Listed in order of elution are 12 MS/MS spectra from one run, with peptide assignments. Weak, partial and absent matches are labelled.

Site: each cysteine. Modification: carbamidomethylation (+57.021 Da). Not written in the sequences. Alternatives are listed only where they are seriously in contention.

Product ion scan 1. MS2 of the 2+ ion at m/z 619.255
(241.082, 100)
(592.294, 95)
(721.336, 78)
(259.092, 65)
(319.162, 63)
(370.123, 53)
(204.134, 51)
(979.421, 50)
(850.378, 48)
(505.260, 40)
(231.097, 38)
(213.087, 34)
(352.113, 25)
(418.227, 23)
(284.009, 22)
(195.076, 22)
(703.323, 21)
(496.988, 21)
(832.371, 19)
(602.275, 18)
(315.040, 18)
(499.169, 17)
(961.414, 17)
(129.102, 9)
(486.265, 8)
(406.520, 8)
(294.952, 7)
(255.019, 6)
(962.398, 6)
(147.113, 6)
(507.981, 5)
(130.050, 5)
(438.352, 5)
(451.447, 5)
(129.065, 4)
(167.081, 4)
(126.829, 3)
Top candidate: EEEEESSVDGK (99%)
Source protein: Pleckstrin homology domain-containing family G member 5 (PLEKHG5, O94827)
Location: 39-49
Organism: Homo sapiens
Precursor neutral mass: 1236.495 Da
Peak assignments:
(241.082, 100) [b(2)-H2O]
(592.294, 95) [y(6)]
(721.336, 78) [y(7)]
(259.092, 65) [b(2)]
(319.162, 63) [y(3)]
(370.123, 53) [b(3)-H2O]
(204.134, 51) [y(2)]
(979.421, 50) [y(9)]
(850.378, 48) [y(8)]
(505.260, 40) [y(5)]
(231.097, 38) [a(2)]
(213.087, 34) [n/a]
(352.113, 25) [n/a]
(418.227, 23) [y(4)]
(284.009, 22) [n/a]
(195.076, 22) [n/a]
(703.323, 21) [y(7)-H2O]
(496.988, 21) [n/a]
(832.371, 19) [y(8)-H2O]
(602.275, 18) [n/a]
(315.040, 18) [n/a]
(499.169, 17) [b(4)-H2O]
(961.414, 17) [y(9)-H2O]
(129.102, 9) [y(1)-H2O]
(486.265, 8) [n/a]
(406.520, 8) [n/a]
(294.952, 7) [n/a]
(255.019, 6) [n/a]
(962.398, 6) [y(9)-NH3]
(147.113, 6) [y(1)]
(507.981, 5) [n/a]
(130.050, 5) [n/a]
(438.352, 5) [n/a]
(451.447, 5) [n/a]
(129.065, 4) [n/a]
(167.081, 4) [n/a]
(126.829, 3) [n/a]

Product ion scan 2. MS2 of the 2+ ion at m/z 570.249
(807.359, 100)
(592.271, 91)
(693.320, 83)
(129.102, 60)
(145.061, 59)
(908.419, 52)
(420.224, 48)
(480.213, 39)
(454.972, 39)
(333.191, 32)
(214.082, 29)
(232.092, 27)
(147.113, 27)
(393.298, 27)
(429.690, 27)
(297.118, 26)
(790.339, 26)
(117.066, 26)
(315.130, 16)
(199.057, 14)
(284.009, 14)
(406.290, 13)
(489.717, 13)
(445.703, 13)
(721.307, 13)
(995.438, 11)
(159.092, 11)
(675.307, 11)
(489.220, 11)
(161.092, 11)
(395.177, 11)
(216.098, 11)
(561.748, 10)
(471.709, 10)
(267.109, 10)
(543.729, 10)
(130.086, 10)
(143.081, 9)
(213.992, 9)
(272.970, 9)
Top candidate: SGSTNTGDSWK (99%)
Source protein: Pleckstrin homology domain-containing family G member 5 (PLEKHG5, O94827)
Location: 233-243
Organism: Homo sapiens
Precursor neutral mass: 1138.483 Da
Peak assignments:
(807.359, 100) [y(7)]
(592.271, 91) [y(5)]
(693.320, 83) [y(6)]
(129.102, 60) [y(1)-H2O]
(145.061, 59) [b(2)]
(908.419, 52) [y(8)]
(420.224, 48) [y(3)]
(480.213, 39) [n/a]
(454.972, 39) [n/a]
(333.191, 32) [y(2)]
(214.082, 29) [b(3)-H2O]
(232.092, 27) [b(3)]
(147.113, 27) [y(1)]
(393.298, 27) [n/a]
(429.690, 27) [n/a]
(297.118, 26) [n/a]
(790.339, 26) [y(7)-NH3]
(117.066, 26) [a(2)]
(315.130, 16) [b(4)-H2O]
(199.057, 14) [n/a]
(284.009, 14) [n/a]
(406.290, 13) [n/a]
(489.717, 13) [y(9)-NH3^2]
(445.703, 13) [y(8)-H2O^2]
(721.307, 13) [n/a]
(995.438, 11) [y(9)]
(159.092, 11) [immonium W]
(675.307, 11) [y(6)-H2O]
(489.220, 11) [y(9)-H2O^2]
(161.092, 11) [n/a]
(395.177, 11) [y(7)-H2O^2]
(216.098, 11) [internal TN]
(561.748, 10) [n/a]
(471.709, 10) [n/a]
(267.109, 10) [n/a]
(543.729, 10) [n/a]
(130.086, 10) [y(1)-NH3]
(143.081, 9) [n/a]
(213.992, 9) [n/a]
(272.970, 9) [n/a]

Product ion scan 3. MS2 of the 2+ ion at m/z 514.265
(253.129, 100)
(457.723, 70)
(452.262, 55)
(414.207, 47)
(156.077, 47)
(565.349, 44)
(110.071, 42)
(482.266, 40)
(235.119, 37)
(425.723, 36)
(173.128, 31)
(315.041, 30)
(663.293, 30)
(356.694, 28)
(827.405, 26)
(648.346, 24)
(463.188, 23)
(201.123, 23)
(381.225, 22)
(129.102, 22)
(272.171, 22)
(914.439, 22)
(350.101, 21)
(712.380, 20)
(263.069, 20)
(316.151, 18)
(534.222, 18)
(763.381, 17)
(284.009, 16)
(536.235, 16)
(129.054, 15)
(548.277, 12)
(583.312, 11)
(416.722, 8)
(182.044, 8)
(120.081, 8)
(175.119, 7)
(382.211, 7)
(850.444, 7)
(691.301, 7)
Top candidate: LSDM(+15.99)LAKPH (99%)
Source protein: Pleckstrin homology domain-containing family G member 5 (PLEKHG5, O94827)
Location: 477-485
Organism: Homo sapiens
Precursor neutral mass: 1026.515 Da
Peak assignments:
(253.129, 100) [y(2)]
(457.723, 70) [y(8)^2]
(452.262, 55) [y(4)]
(414.207, 47) [y(7)^2]
(156.077, 47) [y(1)]
(565.349, 44) [y(5)]
(110.071, 42) [immonium H]
(482.266, 40) [precursor-CH4SO^2]
(235.119, 37) [y(2)-H2O]
(425.723, 36) [y(8)-CH4SO^2]
(173.128, 31) [a(2)]
(315.041, 30) [n/a]
(663.293, 30) [n/a]
(356.694, 28) [y(6)^2]
(827.405, 26) [y(7)]
(648.346, 24) [n/a]
(463.188, 23) [b(4)]
(201.123, 23) [b(2)]
(381.225, 22) [y(3)]
(129.102, 22) [n/a]
(272.171, 22) [n/a]
(914.439, 22) [y(8)]
(350.101, 21) [internal SDM(+15.99)]
(712.380, 20) [y(6)]
(263.069, 20) [internal DM(+15.99)]
(316.151, 18) [b(3)]
(534.222, 18) [n/a]
(763.381, 17) [n/a]
(284.009, 16) [n/a]
(536.235, 16) [n/a]
(129.054, 15) [n/a]
(548.277, 12) [n/a]
(583.312, 11) [b(6)-CH4SO]
(416.722, 8) [n/a]
(182.044, 8) [n/a]
(120.081, 8) [n/a]
(175.119, 7) [n/a]
(382.211, 7) [y(7)-CH4SO^2]
(850.444, 7) [y(8)-CH4SO]
(691.301, 7) [n/a]

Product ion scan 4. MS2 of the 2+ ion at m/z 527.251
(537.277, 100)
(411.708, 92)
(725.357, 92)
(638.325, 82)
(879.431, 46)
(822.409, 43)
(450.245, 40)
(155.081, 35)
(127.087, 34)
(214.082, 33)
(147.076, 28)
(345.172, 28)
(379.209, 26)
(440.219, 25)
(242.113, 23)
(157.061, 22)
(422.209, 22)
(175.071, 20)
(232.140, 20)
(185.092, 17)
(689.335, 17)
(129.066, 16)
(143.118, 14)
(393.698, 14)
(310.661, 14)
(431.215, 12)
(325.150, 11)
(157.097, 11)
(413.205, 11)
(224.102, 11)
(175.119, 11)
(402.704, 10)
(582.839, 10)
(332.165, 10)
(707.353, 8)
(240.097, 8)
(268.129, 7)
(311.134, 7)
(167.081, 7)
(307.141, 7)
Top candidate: SSGPSTSAFGR (99%)
Source protein: Pleckstrin homology domain-containing family G member 5 (PLEKHG5, O94827)
Location: 255-265
Organism: Homo sapiens
Precursor neutral mass: 1052.487 Da
Peak assignments:
(537.277, 100) [y(5)]
(411.708, 92) [y(8)^2]
(725.357, 92) [y(7)]
(638.325, 82) [y(6)]
(879.431, 46) [y(9)]
(822.409, 43) [y(8)]
(450.245, 40) [y(4)]
(155.081, 35) [internal GP]
(127.087, 34) [internal GP-CO]
(214.082, 33) [b(3)-H2O]
(147.076, 28) [a(2)]
(345.172, 28) [n/a]
(379.209, 26) [y(3)]
(440.219, 25) [y(9)^2]
(242.113, 23) [internal SGP]
(157.061, 22) [b(2)-H2O]
(422.209, 22) [n/a]
(175.071, 20) [b(2)]
(232.140, 20) [y(2)]
(185.092, 17) [internal PS]
(689.335, 17) [n/a]
(129.066, 16) [n/a]
(143.118, 14) [n/a]
(393.698, 14) [n/a]
(310.661, 14) [y(6)-H2O^2]
(431.215, 12) [y(9)-H2O^2]
(325.150, 11) [n/a]
(157.097, 11) [internal PS-CO]
(413.205, 11) [n/a]
(224.102, 11) [internal SGP-H2O]
(175.119, 11) [y(1)]
(402.704, 10) [y(8)-H2O^2]
(582.839, 10) [n/a]
(332.165, 10) [n/a]
(707.353, 8) [y(7)-H2O]
(240.097, 8) [n/a]
(268.129, 7) [n/a]
(311.134, 7) [b(4)-H2O]
(167.081, 7) [internal PS-H2O]
(307.141, 7) [n/a]

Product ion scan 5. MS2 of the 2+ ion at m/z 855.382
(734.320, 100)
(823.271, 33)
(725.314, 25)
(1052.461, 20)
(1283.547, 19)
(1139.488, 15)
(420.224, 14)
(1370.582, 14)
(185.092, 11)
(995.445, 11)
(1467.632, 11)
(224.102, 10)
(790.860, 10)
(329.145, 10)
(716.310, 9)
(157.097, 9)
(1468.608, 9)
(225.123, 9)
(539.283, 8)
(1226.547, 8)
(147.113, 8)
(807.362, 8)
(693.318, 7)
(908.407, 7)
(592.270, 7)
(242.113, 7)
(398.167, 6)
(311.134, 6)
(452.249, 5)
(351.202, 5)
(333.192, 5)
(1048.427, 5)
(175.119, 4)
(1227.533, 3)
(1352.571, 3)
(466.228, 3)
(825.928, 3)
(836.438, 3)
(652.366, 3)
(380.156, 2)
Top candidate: (+42.01)-SLPSGSSGSTNTGDSWK (99%)
Source protein: Pleckstrin homology domain-containing family G member 5 (PLEKHG5, O94827)
Location: 227-243
Organism: Homo sapiens
Precursor neutral mass: 1708.749 Da
Peak assignments:
(734.320, 100) [y(15)^2]
(823.271, 33) [n/a]
(725.314, 25) [y(15)-H2O^2]
(1052.461, 20) [y(10)]
(1283.547, 19) [y(13)]
(1139.488, 15) [y(11)]
(420.224, 14) [y(3)]
(1370.582, 14) [y(14)]
(185.092, 11) [internal PS]
(995.445, 11) [y(9)]
(1467.632, 11) [y(15)]
(224.102, 10) [internal PSG-H2O]
(790.860, 10) [y(16)^2]
(329.145, 10) [internal PSGS]
(716.310, 9) [n/a]
(157.097, 9) [internal PS-CO]
(1468.608, 9) [n/a]
(225.123, 9) [b(2)-H2O]
(539.283, 8) [n/a]
(1226.547, 8) [n/a]
(147.113, 8) [y(1)]
(807.362, 8) [y(7)]
(693.318, 7) [y(6)]
(908.407, 7) [y(8)]
(592.270, 7) [y(5)]
(242.113, 7) [internal PSG]
(398.167, 6) [n/a]
(311.134, 6) [n/a]
(452.249, 5) [n/a]
(351.202, 5) [n/a]
(333.192, 5) [y(2)]
(1048.427, 5) [n/a]
(175.119, 4) [n/a]
(1227.533, 3) [n/a]
(1352.571, 3) [y(14)-H2O]
(466.228, 3) [b(5)-H2O]
(825.928, 3) [n/a]
(836.438, 3) [n/a]
(652.366, 3) [n/a]
(380.156, 2) [n/a]

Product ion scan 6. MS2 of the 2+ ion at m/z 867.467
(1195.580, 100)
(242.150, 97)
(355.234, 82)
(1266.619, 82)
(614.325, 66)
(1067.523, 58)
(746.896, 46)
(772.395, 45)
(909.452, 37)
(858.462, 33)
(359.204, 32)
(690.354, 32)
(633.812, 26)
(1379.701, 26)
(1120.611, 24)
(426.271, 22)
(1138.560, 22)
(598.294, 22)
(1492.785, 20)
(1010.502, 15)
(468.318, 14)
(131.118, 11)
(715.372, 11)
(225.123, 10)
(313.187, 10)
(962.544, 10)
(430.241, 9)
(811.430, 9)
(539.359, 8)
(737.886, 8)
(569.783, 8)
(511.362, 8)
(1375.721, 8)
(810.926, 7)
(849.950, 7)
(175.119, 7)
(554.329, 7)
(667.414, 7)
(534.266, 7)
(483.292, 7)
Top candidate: LQLLAGAGTHGTPSAPSR (99%)
Source protein: Pleckstrin homology domain-containing family G member 5 (PLEKHG5, O94827)
Location: 883-900
Organism: Homo sapiens
Precursor neutral mass: 1732.919 Da
Peak assignments:
(1195.580, 100) [y(13)]
(242.150, 97) [b(2)]
(355.234, 82) [b(3)]
(1266.619, 82) [y(14)]
(614.325, 66) [y(6)]
(1067.523, 58) [y(11)]
(746.896, 46) [y(16)^2]
(772.395, 45) [y(8)]
(909.452, 37) [y(9)]
(858.462, 33) [precursor-H2O^2]
(359.204, 32) [y(3)]
(690.354, 32) [y(15)^2]
(633.812, 26) [y(14)^2]
(1379.701, 26) [y(15)]
(1120.611, 24) [b(12)]
(426.271, 22) [internal QLLA]
(1138.560, 22) [y(12)]
(598.294, 22) [y(13)^2]
(1492.785, 20) [y(16)]
(1010.502, 15) [y(10)]
(468.318, 14) [b(4)]
(131.118, 11) [n/a]
(715.372, 11) [y(7)]
(225.123, 10) [b(2)-NH3]
(313.187, 10) [internal LAGA]
(962.544, 10) [b(10)]
(430.241, 9) [y(4)]
(811.430, 9) [y(17)^2 isotope]
(539.359, 8) [b(5)]
(737.886, 8) [y(16)-H2O^2]
(569.783, 8) [y(12)^2]
(511.362, 8) [a(5)]
(1375.721, 8) [b(15)]
(810.926, 7) [y(17)^2]
(849.950, 7) [n/a]
(175.119, 7) [y(1)]
(554.329, 7) [n/a]
(667.414, 7) [b(7)]
(534.266, 7) [y(11)^2]
(483.292, 7) [n/a]

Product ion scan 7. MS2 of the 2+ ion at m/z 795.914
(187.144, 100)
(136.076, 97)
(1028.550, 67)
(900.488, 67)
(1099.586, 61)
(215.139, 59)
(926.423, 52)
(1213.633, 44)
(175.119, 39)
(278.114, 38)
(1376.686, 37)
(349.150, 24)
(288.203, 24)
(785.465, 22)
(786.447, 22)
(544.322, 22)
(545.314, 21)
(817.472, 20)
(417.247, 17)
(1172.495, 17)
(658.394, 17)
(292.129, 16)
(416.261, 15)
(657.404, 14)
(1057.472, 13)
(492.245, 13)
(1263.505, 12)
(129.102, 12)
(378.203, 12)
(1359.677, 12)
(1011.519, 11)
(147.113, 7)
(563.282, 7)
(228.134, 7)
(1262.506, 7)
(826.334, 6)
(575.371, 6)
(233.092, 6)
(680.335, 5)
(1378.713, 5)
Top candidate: TIYNAQN(+0.98)QLQQLR (45%); TIYNAQNQ(+0.98)LQQLR (45%)
Source protein: Pleckstrin homology domain-containing family G member 5 (PLEKHG5, O94827)
Location: 678-690
Organism: Homo sapiens
Precursor neutral mass: 1589.813 Da
Peak assignments, taking the likeliest candidate:
(187.144, 100) [a(2)]
(136.076, 97) [immonium Y]
(1028.550, 67) [y(8)]
(900.488, 67) [y(7)]
(1099.586, 61) [y(9)]
(215.139, 59) [b(2)]
(926.423, 52) [n/a]
(1213.633, 44) [y(10)]
(175.119, 39) [y(1)]
(278.114, 38) [internal YN]
(1376.686, 37) [y(11)]
(349.150, 24) [internal YNA]
(288.203, 24) [y(2)]
(785.465, 22) [y(6)]
(786.447, 22) [n/a]
(544.322, 22) [y(4)]
(545.314, 21) [n/a]
(817.472, 20) [n/a]
(417.247, 17) [n/a]
(1172.495, 17) [n/a]
(658.394, 17) [n/a]
(292.129, 16) [n/a]
(416.261, 15) [y(3)]
(657.404, 14) [y(5)]
(1057.472, 13) [n/a]
(492.245, 13) [b(4)]
(1263.505, 12) [n/a]
(129.102, 12) [n/a]
(378.203, 12) [b(3)]
(1359.677, 12) [y(11)-NH3]
(1011.519, 11) [y(8)-NH3]
(147.113, 7) [n/a]
(563.282, 7) [b(5)]
(228.134, 7) [n/a]
(1262.506, 7) [n/a]
(826.334, 6) [n/a]
(575.371, 6) [n/a]
(233.092, 6) [n/a]
(680.335, 5) [y(11)-NH3^2]
(1378.713, 5) [n/a]

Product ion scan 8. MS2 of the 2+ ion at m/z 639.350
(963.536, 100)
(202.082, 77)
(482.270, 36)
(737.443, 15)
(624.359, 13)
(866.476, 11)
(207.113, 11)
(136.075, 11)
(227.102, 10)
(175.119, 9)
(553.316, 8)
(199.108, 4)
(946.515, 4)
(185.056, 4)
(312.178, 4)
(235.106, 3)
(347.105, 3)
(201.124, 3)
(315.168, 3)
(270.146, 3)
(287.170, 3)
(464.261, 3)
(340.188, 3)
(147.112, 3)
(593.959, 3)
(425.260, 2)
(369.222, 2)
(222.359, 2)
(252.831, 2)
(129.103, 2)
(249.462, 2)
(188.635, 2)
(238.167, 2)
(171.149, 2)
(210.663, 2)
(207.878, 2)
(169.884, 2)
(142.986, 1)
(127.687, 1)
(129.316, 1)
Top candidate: SNIPEIAQLHR (99%)
Source protein: Pleckstrin homology domain-containing family G member 5 (PLEKHG5, O94827)
Location: 385-395
Organism: Homo sapiens
Precursor neutral mass: 1276.685 Da
Peak assignments:
(963.536, 100) [y(8)]
(202.082, 77) [b(2)]
(482.270, 36) [y(8)^2]
(737.443, 15) [y(6)]
(624.359, 13) [y(5)]
(866.476, 11) [y(7)]
(207.113, 11) [n/a]
(136.075, 11) [n/a]
(227.102, 10) [internal PE]
(175.119, 9) [y(1)]
(553.316, 8) [y(4)]
(199.108, 4) [internal PE-CO]
(946.515, 4) [y(8)-NH3]
(185.056, 4) [b(2)-NH3]
(312.178, 4) [y(2)]
(235.106, 3) [n/a]
(347.105, 3) [n/a]
(201.124, 3) [n/a]
(315.168, 3) [b(3)]
(270.146, 3) [n/a]
(287.170, 3) [a(3)]
(464.261, 3) [n/a]
(340.188, 3) [internal IPE]
(147.112, 3) [n/a]
(593.959, 3) [n/a]
(425.260, 2) [y(3)]
(369.222, 2) [y(6)^2]
(222.359, 2) [n/a]
(252.831, 2) [n/a]
(129.103, 2) [n/a]
(249.462, 2) [n/a]
(188.635, 2) [n/a]
(238.167, 2) [n/a]
(171.149, 2) [n/a]
(210.663, 2) [n/a]
(207.878, 2) [n/a]
(169.884, 2) [n/a]
(142.986, 1) [n/a]
(127.687, 1) [n/a]
(129.316, 1) [n/a]

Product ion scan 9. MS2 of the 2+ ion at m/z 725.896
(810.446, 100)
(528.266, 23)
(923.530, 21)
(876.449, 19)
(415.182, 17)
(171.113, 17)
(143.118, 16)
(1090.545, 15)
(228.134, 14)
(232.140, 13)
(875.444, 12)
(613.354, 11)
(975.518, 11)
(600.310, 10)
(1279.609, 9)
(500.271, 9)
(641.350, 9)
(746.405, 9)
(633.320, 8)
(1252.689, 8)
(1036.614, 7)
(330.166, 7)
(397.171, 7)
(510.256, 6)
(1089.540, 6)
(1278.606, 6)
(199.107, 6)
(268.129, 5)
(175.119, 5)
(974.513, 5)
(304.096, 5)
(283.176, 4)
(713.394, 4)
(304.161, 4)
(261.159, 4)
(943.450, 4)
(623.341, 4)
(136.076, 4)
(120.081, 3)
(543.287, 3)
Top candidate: PTSELLPLGPVDGR (99%)
Source protein: Pleckstrin homology domain-containing family G member 5 (PLEKHG5, O94827)
Location: 798-811
Organism: Homo sapiens
Precursor neutral mass: 1449.777 Da
Peak assignments:
(810.446, 100) [y(8)]
(528.266, 23) [b(5)]
(923.530, 21) [y(9)]
(876.449, 19) [n/a]
(415.182, 17) [b(4)]
(171.113, 17) [a(2)]
(143.118, 16) [n/a]
(1090.545, 15) [n/a]
(228.134, 14) [n/a]
(232.140, 13) [y(2)]
(875.444, 12) [n/a]
(613.354, 11) [a(6)]
(975.518, 11) [n/a]
(600.310, 10) [y(6)]
(1279.609, 9) [n/a]
(500.271, 9) [a(5)]
(641.350, 9) [b(6)]
(746.405, 9) [n/a]
(633.320, 8) [n/a]
(1252.689, 8) [y(12)]
(1036.614, 7) [y(10)]
(330.166, 7) [internal SEL]
(397.171, 7) [b(4)-H2O]
(510.256, 6) [b(5)-H2O]
(1089.540, 6) [n/a]
(1278.606, 6) [n/a]
(199.107, 6) [b(2)]
(268.129, 5) [b(3)-H2O]
(175.119, 5) [y(1)]
(974.513, 5) [n/a]
(304.096, 5) [n/a]
(283.176, 4) [n/a]
(713.394, 4) [y(7)]
(304.161, 4) [n/a]
(261.159, 4) [n/a]
(943.450, 4) [n/a]
(623.341, 4) [b(6)-H2O]
(136.076, 4) [n/a]
(120.081, 3) [n/a]
(543.287, 3) [y(5)]

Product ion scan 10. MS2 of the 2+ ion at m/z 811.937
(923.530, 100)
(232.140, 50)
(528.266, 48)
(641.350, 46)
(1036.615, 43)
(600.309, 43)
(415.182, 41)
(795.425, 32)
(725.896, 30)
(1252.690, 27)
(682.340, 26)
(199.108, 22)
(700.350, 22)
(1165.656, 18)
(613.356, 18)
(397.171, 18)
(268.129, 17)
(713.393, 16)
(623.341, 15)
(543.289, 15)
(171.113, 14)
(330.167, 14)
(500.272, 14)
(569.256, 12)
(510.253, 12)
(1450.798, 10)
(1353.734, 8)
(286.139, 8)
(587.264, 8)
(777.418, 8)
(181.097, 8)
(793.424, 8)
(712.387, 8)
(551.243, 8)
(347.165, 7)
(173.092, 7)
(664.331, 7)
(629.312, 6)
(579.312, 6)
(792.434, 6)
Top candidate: ATPTSELLPLGPVDGR (99%)
Source protein: Pleckstrin homology domain-containing family G member 5 (PLEKHG5, O94827)
Location: 796-811
Organism: Homo sapiens
Precursor neutral mass: 1621.859 Da
Peak assignments:
(923.530, 100) [y(9)]
(232.140, 50) [y(2)]
(528.266, 48) [internal PTSEL]
(641.350, 46) [internal PTSELL]
(1036.615, 43) [y(10)]
(600.309, 43) [y(6)]
(415.182, 41) [internal PTSE]
(795.425, 32) [b(8)-H2O]
(725.896, 30) [y(14)^2]
(1252.690, 27) [y(12)]
(682.340, 26) [b(7)-H2O]
(199.108, 22) [internal TP]
(700.350, 22) [b(7)]
(1165.656, 18) [y(11)]
(613.356, 18) [n/a]
(397.171, 18) [n/a]
(268.129, 17) [internal PTS-H2O]
(713.393, 16) [y(7)]
(623.341, 15) [n/a]
(543.289, 15) [y(5)]
(171.113, 14) [internal LG]
(330.167, 14) [internal SEL]
(500.272, 14) [n/a]
(569.256, 12) [b(6)-H2O]
(510.253, 12) [n/a]
(1450.798, 10) [y(14)]
(1353.734, 8) [y(13)]
(286.139, 8) [internal PTS]
(587.264, 8) [b(6)]
(777.418, 8) [n/a]
(181.097, 8) [internal TP-H2O]
(793.424, 8) [y(8)-NH3]
(712.387, 8) [n/a]
(551.243, 8) [n/a]
(347.165, 7) [y(3)]
(173.092, 7) [b(2)]
(664.331, 7) [n/a]
(629.312, 6) [n/a]
(579.312, 6) [internal PLGPVD]
(792.434, 6) [y(8)-H2O]

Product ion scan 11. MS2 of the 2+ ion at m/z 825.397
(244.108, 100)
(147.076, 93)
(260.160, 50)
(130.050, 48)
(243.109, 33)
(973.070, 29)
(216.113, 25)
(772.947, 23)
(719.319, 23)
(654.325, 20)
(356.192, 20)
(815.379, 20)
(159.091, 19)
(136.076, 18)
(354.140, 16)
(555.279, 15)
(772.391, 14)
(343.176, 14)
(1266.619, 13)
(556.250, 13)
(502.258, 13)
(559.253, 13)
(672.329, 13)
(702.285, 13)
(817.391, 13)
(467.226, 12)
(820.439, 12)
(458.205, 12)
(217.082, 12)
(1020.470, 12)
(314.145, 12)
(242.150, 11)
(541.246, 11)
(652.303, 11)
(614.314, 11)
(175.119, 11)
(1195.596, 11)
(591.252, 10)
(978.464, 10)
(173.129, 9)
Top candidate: GWVDTIYNAQNQLQ (99%)
Source protein: Pleckstrin homology domain-containing family G member 5 (PLEKHG5, O94827)
Location: 674-687
Organism: Homo sapiens
Precursor neutral mass: 1648.779 Da
Peak assignments:
(244.108, 100) [b(2)]
(147.076, 93) [y(1)]
(260.160, 50) [y(2)]
(130.050, 48) [y(1)-NH3]
(243.109, 33) [internal QN]
(973.070, 29) [n/a]
(216.113, 25) [a(2)]
(772.947, 23) [n/a]
(719.319, 23) [n/a]
(654.325, 20) [b(6)-H2O]
(356.192, 20) [internal NQL]
(815.379, 20) [n/a]
(159.091, 19) [immonium W]
(136.076, 18) [immonium Y]
(354.140, 16) [n/a]
(555.279, 15) [n/a]
(772.391, 14) [n/a]
(343.176, 14) [b(3)]
(1266.619, 13) [n/a]
(556.250, 13) [n/a]
(502.258, 13) [y(4)]
(559.253, 13) [b(5)]
(672.329, 13) [b(6)]
(702.285, 13) [n/a]
(817.391, 13) [b(7)-H2O]
(467.226, 12) [n/a]
(820.439, 12) [n/a]
(458.205, 12) [b(4)]
(217.082, 12) [internal DT]
(1020.470, 12) [b(9)]
(314.145, 12) [internal NAQ]
(242.150, 11) [y(2)-H2O]
(541.246, 11) [b(5)-H2O]
(652.303, 11) [n/a]
(614.314, 11) [n/a]
(175.119, 11) [n/a]
(1195.596, 11) [n/a]
(591.252, 10) [n/a]
(978.464, 10) [y(8)]
(173.129, 9) [n/a]

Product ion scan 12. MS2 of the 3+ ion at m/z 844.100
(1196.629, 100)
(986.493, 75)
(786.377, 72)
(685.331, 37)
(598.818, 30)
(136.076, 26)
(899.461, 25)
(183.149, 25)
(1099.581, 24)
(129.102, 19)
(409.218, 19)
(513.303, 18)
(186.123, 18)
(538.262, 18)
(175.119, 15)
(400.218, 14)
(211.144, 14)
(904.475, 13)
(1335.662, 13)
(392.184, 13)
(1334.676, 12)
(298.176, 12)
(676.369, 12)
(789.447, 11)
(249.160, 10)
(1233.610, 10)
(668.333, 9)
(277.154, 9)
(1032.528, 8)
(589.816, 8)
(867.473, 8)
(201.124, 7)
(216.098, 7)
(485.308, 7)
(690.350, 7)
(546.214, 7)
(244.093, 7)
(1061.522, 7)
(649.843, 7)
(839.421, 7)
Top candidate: GKVDIYLDQSNTPLSLTFEAYR (99%)
Source protein: Pleckstrin homology domain-containing family G member 5 (PLEKHG5, O94827)
Location: 116-137
Organism: Homo sapiens
Precursor neutral mass: 2529.278 Da
Peak assignments:
(1196.629, 100) [y(10)]
(986.493, 75) [y(8)]
(786.377, 72) [y(6)]
(685.331, 37) [y(5)]
(598.818, 30) [y(10)^2]
(136.076, 26) [immonium Y]
(899.461, 25) [y(7)]
(183.149, 25) [internal PL-CO]
(1099.581, 24) [y(9)]
(129.102, 19) [n/a]
(409.218, 19) [y(3)]
(513.303, 18) [b(5)]
(186.123, 18) [b(2)]
(538.262, 18) [y(4)]
(175.119, 15) [y(1)]
(400.218, 14) [b(4)]
(211.144, 14) [internal PL]
(904.475, 13) [b(8)]
(1335.662, 13) [n/a]
(392.184, 13) [internal DIY]
(1334.676, 12) [n/a]
(298.176, 12) [internal PLS]
(676.369, 12) [b(6)]
(789.447, 11) [b(7)]
(249.160, 10) [internal IY-CO]
(1233.610, 10) [b(11)]
(668.333, 9) [n/a]
(277.154, 9) [internal IY]
(1032.528, 8) [b(9)]
(589.816, 8) [y(10)-H2O^2]
(867.473, 8) [n/a]
(201.124, 7) [internal LS]
(216.098, 7) [internal QS]
(485.308, 7) [a(5)]
(690.350, 7) [n/a]
(546.214, 7) [n/a]
(244.093, 7) [internal DQ]
(1061.522, 7) [n/a]
(649.843, 7) [n/a]
(839.421, 7) [n/a]

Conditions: The sample was taken from Homo sapiens. Fragmentation type: HCD.